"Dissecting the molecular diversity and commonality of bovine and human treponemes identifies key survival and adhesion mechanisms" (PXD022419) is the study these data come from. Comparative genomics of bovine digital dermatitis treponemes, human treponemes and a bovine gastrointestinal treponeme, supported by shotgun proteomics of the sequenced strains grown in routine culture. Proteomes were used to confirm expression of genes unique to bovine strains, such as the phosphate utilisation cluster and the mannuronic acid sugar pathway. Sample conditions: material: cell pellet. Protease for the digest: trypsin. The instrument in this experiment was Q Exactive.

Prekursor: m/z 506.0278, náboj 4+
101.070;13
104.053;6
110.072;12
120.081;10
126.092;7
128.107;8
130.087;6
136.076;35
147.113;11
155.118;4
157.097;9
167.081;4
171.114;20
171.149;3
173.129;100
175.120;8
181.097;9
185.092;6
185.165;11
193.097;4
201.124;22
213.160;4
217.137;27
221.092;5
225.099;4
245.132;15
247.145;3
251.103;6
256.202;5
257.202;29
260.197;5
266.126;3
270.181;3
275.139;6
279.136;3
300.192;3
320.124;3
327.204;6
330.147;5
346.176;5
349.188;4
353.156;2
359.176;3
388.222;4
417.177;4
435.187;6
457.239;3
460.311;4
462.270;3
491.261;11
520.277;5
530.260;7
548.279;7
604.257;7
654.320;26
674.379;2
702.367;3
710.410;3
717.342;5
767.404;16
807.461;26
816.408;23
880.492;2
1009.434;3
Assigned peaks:
  147.11 y1 +K
  260.20 y2 +I
  460.31 y4 +SL
  710.41 y6 +SY
  807.46 y7 +P
  201.12 b2 +TV
  300.19 b3 +V
  130.09 y1-NH3
  173.13 a2
  157.10 PS-CO internal
  167.08 PS-H2O internal
  185.09 PS internal
  185.17 VL-CO internal
  213.16 VL internal
  225.10 SH internal
  251.10 SY internal
  266.13 HQ internal
  353.16 SHQ internal
  435.19 PSYS internal
  101.07 immonium Q
  110.07 immonium H
  136.08 immonium Y
ID: TVVLSHQHNPTPSYSLIK (prob. 90%)
Modifications: none; Formula: C91H145N25O27; Theoretical neutral mass: 2020.0742 Da; Bond coverage: 7 of 17; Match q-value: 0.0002; Source protein: S-adenosylmethionine synthase (metK, A0A0B7GQP7); Observed mass: 2020.082 Da; Residues the ladder does not order: T1-V2, L4-T11, S13-Y14, S15-L16